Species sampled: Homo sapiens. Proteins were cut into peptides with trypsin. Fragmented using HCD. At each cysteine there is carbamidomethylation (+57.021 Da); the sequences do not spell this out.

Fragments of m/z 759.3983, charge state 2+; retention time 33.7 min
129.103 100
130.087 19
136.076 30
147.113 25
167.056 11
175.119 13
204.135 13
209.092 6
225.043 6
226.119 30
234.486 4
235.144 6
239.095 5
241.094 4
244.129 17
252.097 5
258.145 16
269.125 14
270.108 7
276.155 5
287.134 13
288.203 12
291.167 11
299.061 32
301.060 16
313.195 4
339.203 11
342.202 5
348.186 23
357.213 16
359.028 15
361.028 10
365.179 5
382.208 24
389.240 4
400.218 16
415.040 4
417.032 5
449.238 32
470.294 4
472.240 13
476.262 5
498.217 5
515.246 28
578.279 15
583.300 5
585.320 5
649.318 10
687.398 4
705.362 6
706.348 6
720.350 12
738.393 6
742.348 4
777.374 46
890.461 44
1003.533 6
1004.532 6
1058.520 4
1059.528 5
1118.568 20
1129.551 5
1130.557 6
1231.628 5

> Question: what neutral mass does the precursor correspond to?
First m/z − 1.00728, then × 2: 1516.782 Da.

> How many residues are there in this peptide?
15 residues long.

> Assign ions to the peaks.
y(1)-H2O+ (129.103); y(1)-NH3+ (130.087); y(1)+ (147.113); y(2)+ (204.135); b(2)-H2O+ (269.125); b(2)-NH3+ (270.108); b(2)+ (287.134); y(3)+ (291.167); int(LDI) (342.202); y(4)+ (348.186); int(KLD) (357.213); b(3)-H2O+ (382.208); b(3)+ (400.218); y(5)+ (449.238); int(KLDI) (470.294); b(4)-NH3+ (498.217); b(4)+ (515.246); y(6)+ (578.279); y(7)+ (649.318); y(8)+ (720.350); y(9)+ (777.374); y(10)+ (890.461); y(11)+ (1003.533); y(11)+ M+1 (1004.532); y(12)+ (1118.568)

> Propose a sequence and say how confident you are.
1) (+43.01)-DKLDILGAAETGSGK	0.90

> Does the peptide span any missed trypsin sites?
1: after K2.